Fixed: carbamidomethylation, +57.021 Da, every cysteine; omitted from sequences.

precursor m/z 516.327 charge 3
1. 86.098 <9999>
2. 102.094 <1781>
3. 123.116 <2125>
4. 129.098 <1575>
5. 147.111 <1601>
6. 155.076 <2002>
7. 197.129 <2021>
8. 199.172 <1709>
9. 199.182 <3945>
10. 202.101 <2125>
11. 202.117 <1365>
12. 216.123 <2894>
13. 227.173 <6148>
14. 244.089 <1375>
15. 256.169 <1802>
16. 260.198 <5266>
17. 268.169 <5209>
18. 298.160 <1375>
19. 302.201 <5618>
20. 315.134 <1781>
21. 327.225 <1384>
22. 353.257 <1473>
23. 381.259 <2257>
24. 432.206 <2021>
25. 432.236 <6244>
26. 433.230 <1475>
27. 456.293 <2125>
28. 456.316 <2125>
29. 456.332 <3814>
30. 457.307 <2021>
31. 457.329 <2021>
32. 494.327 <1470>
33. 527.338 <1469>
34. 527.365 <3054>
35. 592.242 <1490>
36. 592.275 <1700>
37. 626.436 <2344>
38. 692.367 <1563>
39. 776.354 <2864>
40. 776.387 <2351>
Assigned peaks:
86.10  Imm-L/I
227.17  b2
260.20  y2
268.17  internal IPG
199.18  a2
527.37  y5
626.44  y6
456.32  y4
315.13  internal NEA
147.11  y1
494.33  b5
527.34  y10²⁺
Putative peptide: ILIPGINEAVAPVLK (very strong)
Theoretical neutral mass: 1545.9494 Da; Matched intensity: 42%; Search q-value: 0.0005; Stretches of unproven order: I3-G5, I6-A9, P12-V13

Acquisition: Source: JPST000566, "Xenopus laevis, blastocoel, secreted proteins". Sample organism: Xenopus laevis. Proteolysis was carried out with trypsin.